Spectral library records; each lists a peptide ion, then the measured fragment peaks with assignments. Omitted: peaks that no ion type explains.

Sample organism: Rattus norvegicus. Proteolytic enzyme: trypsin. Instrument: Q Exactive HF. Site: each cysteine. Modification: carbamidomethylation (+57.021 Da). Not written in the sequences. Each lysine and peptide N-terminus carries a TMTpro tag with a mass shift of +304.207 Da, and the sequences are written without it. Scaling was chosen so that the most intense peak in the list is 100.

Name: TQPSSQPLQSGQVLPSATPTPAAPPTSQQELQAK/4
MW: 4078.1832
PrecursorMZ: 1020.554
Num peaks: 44
169.097 2 int(PA)
199.108 2 int(TP)
240.134 5 int(PAA)
256.128 3 int(PSA)
273.119 3 int(QSG)
339.203 10 int(QPL)
357.177 6 int(PSAT)
367.197 3 int(PTPA)
406.262 3 b1
438.235 5 int(PTPAA)
451.320 13 y1
511.251 2 int(PPTSQ)
522.357 15 y2
534.321 15 b2
555.277 3 int(PSATPT)
611.316 9 int(PLQSGQ)
633.388 2 y3-17
639.310 3 int(PPTSQQ)
650.416 10 y3
718.405 6 b4
763.500 8 y4
787.427 3 b5-18
805.437 8 b5
892.542 6 y5
905.501 4 a6
915.485 9 b6-18
933.495 59 b6
1030.548 5 b7
1143.633 17 b8
1235.692 3 y8
1271.692 13 b9
1358.724 9 b10
1415.750 4 b11
1433.793 8 y10
1512.824 3 y11-18
1513.821 5 y11-17
1530.844 100 y11
1543.805 7 b12
1601.884 6 y12
1624.855 4 b13-18
1642.871 23 b13
1755.957 10 b14
1769.970 15 y14
1968.072 6 y16
Est. probability: 0.99

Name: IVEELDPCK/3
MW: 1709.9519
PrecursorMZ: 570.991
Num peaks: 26
185.092 4 int(DP-28)
201.123 1 int(VE-28)
213.087 2 int(DP)
229.118 6 int(VE)
230.096 7 int(PC-28)
258.090 9 int(PC)
305.214 11 intact tag
340.150 2 int(VEE-18)
358.161 2 int(VEE)
390.303 10 a1
418.298 34 b1
451.320 39 y1
489.372 2 a2
517.367 29 b2
611.350 61 y2
618.415 4 a3
646.409 41 b3
708.403 100 y3
747.457 8 a4
757.441 3 b4-18
775.452 60 b4
823.430 6 y4
860.541 1 a5
888.536 5 b5
985.552 2 b6-18
1003.563 22 b6
Est. probability: 0.99